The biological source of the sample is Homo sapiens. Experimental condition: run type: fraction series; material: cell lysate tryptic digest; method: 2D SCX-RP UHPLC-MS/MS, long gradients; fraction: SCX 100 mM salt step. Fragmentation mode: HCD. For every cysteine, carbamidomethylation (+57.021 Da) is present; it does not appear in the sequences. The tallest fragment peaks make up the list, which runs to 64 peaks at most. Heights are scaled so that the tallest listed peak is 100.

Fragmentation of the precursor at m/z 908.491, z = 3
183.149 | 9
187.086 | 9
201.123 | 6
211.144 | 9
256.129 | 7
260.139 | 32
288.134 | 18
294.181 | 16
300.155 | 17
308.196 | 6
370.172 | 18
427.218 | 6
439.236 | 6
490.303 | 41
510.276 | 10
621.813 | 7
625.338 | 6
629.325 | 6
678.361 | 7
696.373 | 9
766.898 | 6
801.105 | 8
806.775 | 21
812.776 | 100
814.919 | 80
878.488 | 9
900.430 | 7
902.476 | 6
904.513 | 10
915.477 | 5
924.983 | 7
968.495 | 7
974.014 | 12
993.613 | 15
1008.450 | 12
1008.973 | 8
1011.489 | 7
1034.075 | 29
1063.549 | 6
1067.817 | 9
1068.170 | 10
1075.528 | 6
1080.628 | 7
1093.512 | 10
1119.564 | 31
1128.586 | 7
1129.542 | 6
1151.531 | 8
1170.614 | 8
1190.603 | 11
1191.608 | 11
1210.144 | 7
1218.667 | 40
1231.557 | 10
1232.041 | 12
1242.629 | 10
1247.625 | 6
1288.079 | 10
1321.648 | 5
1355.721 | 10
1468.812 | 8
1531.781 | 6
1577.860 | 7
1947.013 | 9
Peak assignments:
* 256.129 = internal-PGT
* 260.139 = a2
* 288.134 = b2
* 294.181 = y2
* 370.172 = internal-PGTN
* 490.303 = y4
* 678.361 = y12++
* 812.776 = y23+++
* 878.488 = y16++
* 902.476 = p-H2O+++
* 904.513 = y8
* 968.495 = b9
* 1034.075 = y19++
* 1128.586 = y10
* 1210.144 = y23-NH3++
* 1218.667 = y23++
* 1242.629 = y11
* 1355.721 = y12
* 1468.812 = y13
* 1577.860 = b15-H2O
Sequence: TWPGTNPTLSSILLNSHTDVVPVFK
Chance of being right: 90%
Matched intensity: 45% | Species: Homo sapiens | Neutral mass: 2722.451 Da | Residues whose order the peaks leave open: T1-W2, P3-N6, P7-L9, S10-I12, S16-H17, T18-V21, P22-V23, F24-K25